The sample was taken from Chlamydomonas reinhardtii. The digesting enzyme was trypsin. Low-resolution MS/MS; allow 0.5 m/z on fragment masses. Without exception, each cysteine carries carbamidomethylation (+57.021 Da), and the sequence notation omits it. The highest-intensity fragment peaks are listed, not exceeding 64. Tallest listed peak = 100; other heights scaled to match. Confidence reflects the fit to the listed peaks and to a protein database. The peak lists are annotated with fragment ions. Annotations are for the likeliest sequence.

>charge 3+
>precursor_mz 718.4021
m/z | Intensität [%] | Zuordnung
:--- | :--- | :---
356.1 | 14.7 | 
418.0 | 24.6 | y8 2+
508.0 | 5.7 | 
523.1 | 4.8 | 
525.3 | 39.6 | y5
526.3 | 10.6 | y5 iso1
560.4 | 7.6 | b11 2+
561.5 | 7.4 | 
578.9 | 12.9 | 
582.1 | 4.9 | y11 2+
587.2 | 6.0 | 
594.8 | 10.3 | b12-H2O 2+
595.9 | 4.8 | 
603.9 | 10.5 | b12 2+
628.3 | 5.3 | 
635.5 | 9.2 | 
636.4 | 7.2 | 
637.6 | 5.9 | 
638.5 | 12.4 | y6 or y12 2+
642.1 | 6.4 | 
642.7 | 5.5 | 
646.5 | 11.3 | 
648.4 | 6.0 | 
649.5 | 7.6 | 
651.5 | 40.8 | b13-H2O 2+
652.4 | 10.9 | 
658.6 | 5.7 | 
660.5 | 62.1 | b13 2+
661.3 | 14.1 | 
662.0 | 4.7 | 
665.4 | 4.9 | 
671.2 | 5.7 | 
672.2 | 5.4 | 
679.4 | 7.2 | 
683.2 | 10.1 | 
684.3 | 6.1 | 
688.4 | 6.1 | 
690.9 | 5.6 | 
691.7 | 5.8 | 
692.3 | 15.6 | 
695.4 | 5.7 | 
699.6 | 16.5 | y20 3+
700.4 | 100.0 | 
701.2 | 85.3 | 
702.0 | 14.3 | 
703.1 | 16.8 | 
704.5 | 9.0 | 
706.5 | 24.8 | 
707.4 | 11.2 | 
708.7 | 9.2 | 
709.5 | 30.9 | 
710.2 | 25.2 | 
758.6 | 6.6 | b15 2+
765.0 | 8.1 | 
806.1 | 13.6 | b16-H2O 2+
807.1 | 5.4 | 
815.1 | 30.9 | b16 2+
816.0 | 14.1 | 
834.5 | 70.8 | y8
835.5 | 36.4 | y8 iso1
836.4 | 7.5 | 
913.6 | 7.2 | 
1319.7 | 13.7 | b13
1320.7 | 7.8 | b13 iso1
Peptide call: GVMDAHGPLLQSLPVLPVPGR
Probability: 90%
PTMs: none; Cleavages seen: 7 of 20; Species: Chlamydomonas reinhardtii; Order taken from the database: V2-L10, P14-V15, P17-R21